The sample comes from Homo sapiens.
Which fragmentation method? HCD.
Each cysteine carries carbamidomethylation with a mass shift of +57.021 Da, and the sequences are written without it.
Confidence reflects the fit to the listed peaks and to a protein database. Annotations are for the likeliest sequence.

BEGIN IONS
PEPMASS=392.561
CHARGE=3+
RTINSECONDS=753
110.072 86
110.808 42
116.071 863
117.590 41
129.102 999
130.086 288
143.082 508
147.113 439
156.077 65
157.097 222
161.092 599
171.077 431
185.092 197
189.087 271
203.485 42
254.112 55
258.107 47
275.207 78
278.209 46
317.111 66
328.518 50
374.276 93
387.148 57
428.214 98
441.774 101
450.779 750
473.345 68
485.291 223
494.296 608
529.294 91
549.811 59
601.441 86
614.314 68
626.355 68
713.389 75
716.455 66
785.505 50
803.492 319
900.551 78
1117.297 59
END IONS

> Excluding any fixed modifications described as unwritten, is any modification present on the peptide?
The answer is no.

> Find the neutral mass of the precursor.
(m/z − 1.00728) × 3 = 1174.661 Da.

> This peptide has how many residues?
The peptide is 11 residues long.

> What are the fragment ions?
y1-H2O (129.102); y1-NH3 (130.086); y1 (147.113); internal SP-CO (157.097); a2 (161.092); b2-H2O (171.077); internal SP (185.092); b2 (189.087); b3-H2O (258.107); y2 (275.207); y3 (374.276); internal SPSD (387.148); internal PSDK (428.214); y8-H2O 2+ (441.774); y8 2+ (450.779); y4 (473.345); y9-H2O 2+ (485.291); y9 2+ (494.296); y5 (601.441); internal PSDKVV (626.355); y7 (803.492); y8 (900.551)

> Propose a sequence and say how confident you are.
STSPSDKVVKK 99%

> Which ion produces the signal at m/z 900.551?
Peak m/z 900.551 -> y8: the last 8 residues (PSDKVVKK), charge 1+.